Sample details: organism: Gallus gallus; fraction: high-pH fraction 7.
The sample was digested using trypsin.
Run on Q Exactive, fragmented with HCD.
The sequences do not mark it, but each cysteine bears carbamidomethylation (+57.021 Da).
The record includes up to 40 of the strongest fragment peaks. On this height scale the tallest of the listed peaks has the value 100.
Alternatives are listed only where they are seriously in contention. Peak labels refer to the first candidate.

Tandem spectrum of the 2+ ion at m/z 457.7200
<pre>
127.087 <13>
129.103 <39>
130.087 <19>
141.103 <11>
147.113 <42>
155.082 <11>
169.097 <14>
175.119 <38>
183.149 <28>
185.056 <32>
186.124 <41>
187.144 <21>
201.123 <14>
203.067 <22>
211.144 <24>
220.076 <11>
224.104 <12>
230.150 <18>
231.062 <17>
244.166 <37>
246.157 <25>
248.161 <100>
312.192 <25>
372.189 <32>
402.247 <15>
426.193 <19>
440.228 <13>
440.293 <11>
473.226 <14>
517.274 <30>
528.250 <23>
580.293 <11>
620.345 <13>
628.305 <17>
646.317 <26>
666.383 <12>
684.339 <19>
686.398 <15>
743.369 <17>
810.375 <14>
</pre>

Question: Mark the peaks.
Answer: 175.119 y1+, 402.247 y3+, 517.274 y4+, 646.317 y5+, 743.369 y6+, 372.189 y6++, 628.305 y5-H2O+

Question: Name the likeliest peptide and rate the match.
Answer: NGPEDLNR (99%)

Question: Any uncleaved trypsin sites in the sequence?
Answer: Zero missed sites.

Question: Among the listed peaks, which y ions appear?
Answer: y1, y3, y4, y5 and y6.

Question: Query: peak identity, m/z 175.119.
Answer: It is y1+ at m/z 175.119: the last residue (R), charge 1+.